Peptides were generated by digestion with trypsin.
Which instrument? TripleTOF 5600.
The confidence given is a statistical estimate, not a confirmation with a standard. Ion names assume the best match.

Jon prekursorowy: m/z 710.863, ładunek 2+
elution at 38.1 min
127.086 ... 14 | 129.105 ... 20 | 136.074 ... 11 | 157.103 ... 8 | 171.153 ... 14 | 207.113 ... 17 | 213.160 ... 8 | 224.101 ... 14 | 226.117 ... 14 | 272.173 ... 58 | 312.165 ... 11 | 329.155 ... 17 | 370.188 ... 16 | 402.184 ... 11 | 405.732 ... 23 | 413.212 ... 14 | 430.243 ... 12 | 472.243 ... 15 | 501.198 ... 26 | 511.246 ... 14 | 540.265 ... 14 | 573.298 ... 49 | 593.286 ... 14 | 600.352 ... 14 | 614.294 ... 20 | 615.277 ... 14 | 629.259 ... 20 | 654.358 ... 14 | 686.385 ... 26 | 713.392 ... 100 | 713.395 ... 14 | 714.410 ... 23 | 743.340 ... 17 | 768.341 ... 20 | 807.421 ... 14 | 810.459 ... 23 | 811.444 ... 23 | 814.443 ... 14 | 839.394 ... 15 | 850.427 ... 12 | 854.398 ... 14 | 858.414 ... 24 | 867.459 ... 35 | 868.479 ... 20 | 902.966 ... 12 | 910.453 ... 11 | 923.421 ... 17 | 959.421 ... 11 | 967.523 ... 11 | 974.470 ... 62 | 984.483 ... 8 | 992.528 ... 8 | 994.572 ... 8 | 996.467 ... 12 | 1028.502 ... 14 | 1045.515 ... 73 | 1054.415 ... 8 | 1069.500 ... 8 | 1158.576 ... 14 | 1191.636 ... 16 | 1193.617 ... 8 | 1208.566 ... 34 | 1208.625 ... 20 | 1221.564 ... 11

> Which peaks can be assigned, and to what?
y9 (1045.52), y8 (974.47), y2 (272.17), y5 (573.30), y10 (1208.57), y6 (686.39), y4 (472.24), y7 (814.44), y9-17 (1028.50), immonium Y (136.07), b2 (213.16)

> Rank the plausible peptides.
1) VLYAC(+57.02)QLTAEPR [0.99]

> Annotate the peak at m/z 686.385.
The peak at m/z 686.385 is assigned to y6, which represents the last 6 residues (LTAEPR), charge 1+.

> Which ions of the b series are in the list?
b2.